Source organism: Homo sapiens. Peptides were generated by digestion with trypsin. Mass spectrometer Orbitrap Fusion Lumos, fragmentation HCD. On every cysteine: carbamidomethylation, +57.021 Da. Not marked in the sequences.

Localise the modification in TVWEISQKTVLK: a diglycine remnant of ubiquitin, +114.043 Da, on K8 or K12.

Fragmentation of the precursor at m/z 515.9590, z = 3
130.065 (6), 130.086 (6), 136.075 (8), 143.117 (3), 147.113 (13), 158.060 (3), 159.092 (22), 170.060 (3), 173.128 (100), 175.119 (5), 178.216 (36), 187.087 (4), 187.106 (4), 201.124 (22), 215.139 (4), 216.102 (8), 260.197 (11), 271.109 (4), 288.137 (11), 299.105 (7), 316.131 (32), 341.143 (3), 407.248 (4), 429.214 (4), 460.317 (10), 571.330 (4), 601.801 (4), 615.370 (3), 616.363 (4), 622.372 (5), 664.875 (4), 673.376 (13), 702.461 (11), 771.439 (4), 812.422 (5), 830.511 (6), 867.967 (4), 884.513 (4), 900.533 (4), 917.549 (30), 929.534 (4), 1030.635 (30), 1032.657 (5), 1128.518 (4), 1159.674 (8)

The peptide is TVWEISQK(gg)TVLK; the site is K8. y1 at 147.113, y2 at 260.197 and y4 at 460.317 will fit K8 but will not fit K12.

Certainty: 0.99
What each peak is:
130.086: y1-NH3
147.113: y1
159.092: imm(W)
173.128: a2
201.124: b2
260.197: y2
288.137: internal-WE-CO
316.131: internal-WE
407.248: y6-NH3++
429.214: internal-WEI
460.317: y4
571.330: y9-H2O++
664.875: y10-NH3++
673.376: y10++
702.461: y5
830.511: y6
917.549: y7
1030.635: y8
1159.674: y9